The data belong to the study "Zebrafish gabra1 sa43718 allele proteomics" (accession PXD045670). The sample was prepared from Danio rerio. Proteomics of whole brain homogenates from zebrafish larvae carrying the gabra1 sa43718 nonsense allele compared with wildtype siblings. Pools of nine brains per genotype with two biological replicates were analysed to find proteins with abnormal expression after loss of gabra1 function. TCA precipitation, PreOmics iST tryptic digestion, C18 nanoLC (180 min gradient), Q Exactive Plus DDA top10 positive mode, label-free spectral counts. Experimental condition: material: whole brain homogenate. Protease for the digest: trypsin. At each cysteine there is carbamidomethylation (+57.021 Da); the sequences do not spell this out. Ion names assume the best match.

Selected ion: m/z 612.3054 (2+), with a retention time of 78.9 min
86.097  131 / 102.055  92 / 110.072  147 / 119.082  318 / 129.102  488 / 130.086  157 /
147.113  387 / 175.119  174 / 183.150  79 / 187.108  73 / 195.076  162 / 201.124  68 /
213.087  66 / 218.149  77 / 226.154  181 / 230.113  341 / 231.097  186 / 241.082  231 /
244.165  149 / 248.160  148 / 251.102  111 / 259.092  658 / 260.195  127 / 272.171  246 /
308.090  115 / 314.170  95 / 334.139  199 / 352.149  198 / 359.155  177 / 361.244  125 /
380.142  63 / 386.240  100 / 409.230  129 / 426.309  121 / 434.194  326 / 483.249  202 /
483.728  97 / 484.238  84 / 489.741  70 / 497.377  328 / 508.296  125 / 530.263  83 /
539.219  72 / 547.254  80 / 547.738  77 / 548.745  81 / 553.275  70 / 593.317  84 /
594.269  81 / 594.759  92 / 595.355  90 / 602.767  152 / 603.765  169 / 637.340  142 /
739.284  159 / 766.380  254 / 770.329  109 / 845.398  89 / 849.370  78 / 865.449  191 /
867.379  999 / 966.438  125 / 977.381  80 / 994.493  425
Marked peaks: 175.119 = y1 +R, 272.171 = y2 +P, 409.230 = y3 +H, 508.296 = y4 +V, 637.340 = y5 +E, 766.380 = y6 +E, 865.449 = y7 +V, 994.493 = y8 +E, 230.113 = b2 +TQ, 359.155 = b3 +E, 213.087 = b2-NH3, 102.055 = immonium E, 110.072 = immonium H
Possible identities:
- TQEVEEVHPR, 99%
Calculated monoisotopic mass: 1222.5942 Da; Precursor mass error: +1.7 ppm; Matched intensity: 23%; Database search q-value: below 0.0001